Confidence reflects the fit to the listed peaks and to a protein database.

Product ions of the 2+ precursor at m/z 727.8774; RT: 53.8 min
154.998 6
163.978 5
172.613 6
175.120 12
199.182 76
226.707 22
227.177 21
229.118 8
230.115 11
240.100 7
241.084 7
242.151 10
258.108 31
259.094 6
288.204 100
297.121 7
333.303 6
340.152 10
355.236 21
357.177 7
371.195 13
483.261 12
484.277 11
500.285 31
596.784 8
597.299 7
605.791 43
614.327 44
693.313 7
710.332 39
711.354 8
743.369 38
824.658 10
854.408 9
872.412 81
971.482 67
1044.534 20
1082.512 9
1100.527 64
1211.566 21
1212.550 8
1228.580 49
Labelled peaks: 175.120 y1; 288.204 y2; 500.285 y4; 614.327 y5; 743.369 y6; 872.412 y7; 971.482 y8; 1100.527 y9; 1228.580 y10; 227.177 b2; 355.236 b3; 484.277 b4; 483.261 y4-NH3; 597.299 y5-NH3; 854.408 y7-H2O; 1082.512 y9-H2O; 1211.566 y10-NH3; 605.791 y10-H2O^2; 199.182 a2; 229.118 int EV; 230.115 int QE-CO; 240.100 int QE-H2O; 241.084 int EE-H2O; 242.151 int IQ; 258.108 int QE; 259.094 int EE; 357.177 int QEV; 371.195 int IQE
Suggested sequence: IIQEVEENPDLR, firm
Modifications: none
Molecular formula: C62H103N17O23
Theoretical neutral mass: 1453.7413 Da
Error: -0.7 ppm
Backbone bonds with an ion: 9 of 11
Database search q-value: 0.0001
Source protein: Major centromere autoantigen B (CENPB, P07199)
Residues: 16-27
Taxon: Homo sapiens
Order taken from the database: P9-D10

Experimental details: Organism: Homo sapiens. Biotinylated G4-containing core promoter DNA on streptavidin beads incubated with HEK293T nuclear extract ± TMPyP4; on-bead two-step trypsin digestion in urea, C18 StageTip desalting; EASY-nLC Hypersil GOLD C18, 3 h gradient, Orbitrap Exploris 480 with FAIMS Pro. Experimental condition: strain: HEK293T; material: nuclear extract; extract: pull-down with biotinylated G4-containing core promoter DNA; treatment: vehicle (DMSO). Cleavage enzyme: trypsin. Spectra were acquired by HCD fragmentation; the instrument was Orbitrap Exploris 480.